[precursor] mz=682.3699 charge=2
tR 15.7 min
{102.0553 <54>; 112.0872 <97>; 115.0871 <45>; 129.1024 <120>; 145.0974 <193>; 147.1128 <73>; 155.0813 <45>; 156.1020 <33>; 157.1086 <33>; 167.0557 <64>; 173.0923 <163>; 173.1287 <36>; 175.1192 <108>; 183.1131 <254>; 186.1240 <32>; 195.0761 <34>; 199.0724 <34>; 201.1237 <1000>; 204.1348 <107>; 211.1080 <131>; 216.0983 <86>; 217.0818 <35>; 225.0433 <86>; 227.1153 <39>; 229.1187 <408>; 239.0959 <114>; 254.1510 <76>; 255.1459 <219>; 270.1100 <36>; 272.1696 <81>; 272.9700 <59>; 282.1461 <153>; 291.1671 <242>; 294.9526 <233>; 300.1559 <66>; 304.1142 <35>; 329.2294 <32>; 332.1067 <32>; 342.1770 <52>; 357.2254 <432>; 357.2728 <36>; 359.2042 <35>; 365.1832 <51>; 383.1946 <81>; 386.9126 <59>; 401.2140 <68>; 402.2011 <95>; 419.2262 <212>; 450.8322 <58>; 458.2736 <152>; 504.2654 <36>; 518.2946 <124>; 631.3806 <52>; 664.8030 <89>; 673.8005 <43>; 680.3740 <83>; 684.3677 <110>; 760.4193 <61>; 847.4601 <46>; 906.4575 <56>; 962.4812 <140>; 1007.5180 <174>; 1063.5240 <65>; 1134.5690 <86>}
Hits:
#1 LSRPPEPEVSPR, probability 99%
Elemental formula: C59H98N18O19 | Mass error: -0.2 ppm | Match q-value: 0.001 | Measured neutral mass: 1362.725 Da | Order taken from the database: L1-S2, P4-E6, P7-E8
Peak assignments:
imm. E	102.0553
imm. R-17	112.0872
y1-18	157.1086
a2	173.1287
y1	175.1192
b2-18	183.1131
b2	201.1237
y2-17	255.1459
y2	272.1696
a3	329.2294
y3-17	342.1770
b3	357.2254
y3	359.2042
y4	458.2736
y9^2	504.2654
b6	680.3740
y6	684.3677
y9	1007.5180

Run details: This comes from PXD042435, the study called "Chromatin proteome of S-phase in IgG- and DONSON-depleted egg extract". The sample derives from Xenopus laevis. Recorded for this sample: material: egg extract replicating chromatin; fraction: band 04. The protease here was trypsin. What were the spectra measured on? Orbitrap Fusion Lumos.